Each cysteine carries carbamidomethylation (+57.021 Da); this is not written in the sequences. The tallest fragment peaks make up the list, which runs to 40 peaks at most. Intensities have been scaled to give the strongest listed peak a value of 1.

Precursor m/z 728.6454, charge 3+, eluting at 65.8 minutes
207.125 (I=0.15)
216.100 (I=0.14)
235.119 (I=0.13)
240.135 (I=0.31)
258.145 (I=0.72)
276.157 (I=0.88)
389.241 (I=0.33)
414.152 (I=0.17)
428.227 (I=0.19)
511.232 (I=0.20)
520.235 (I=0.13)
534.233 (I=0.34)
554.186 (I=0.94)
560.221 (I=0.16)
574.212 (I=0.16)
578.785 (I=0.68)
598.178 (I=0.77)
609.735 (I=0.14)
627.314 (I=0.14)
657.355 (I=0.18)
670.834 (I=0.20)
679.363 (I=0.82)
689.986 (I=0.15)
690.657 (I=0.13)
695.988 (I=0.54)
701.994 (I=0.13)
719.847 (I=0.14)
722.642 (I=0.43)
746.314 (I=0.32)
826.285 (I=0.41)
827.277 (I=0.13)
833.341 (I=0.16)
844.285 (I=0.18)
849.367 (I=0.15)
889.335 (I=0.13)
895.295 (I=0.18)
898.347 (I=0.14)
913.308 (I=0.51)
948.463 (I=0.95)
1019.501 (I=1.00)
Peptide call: EERS(ph)FDSPHASEQSQIEK (90%)
Mods: phosphorylation on S4; Calculated monoisotopic mass: 2182.9168 Da; Backbone bonds with an ion: 7 of 17; Taxon: Caenorhabditis elegans; Observed mass: 2182.914 Da; Order not fixed by the main ion series: E1-D6, S11-Q15, E17-K18
What each peak is:
internal PH-CO 207.13
internal QS 216.10
internal PH 235.12
y2-H2O 258.15
y2 276.16
y3 389.24
b9-H3PO4(2+) 534.23
b9-H2O(2+) 574.21
y10(2+) 578.79
b10-H2O(2+) 609.74
y11(2+) 627.31
y12(2+) 670.83
prec-H3PO4(3+) 695.99
prec-H2O(3+) 722.64
b6-H3PO4 746.31
b6-H2O 826.29
b7-H3PO4 833.34
b6 844.29
b15-H3PO4(2+) 849.37
b15-H2O(2+) 889.34
b15(2+) 898.35
b7-H2O 913.31
y8 948.46
y9 1019.50

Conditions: The origin of the sample is Caenorhabditis elegans. Sample conditions: material: whole animals, neuronal proteins labelled by TurboID; genotype: pan-neuronal pkc-1(A160E) gain of function; pan-neuronal TurboID; time: young adult; extract: streptavidin-enriched proteins, phosphopeptides. Enzyme: trypsin. Instrument = Q Exactive HF; fragmentation = HCD.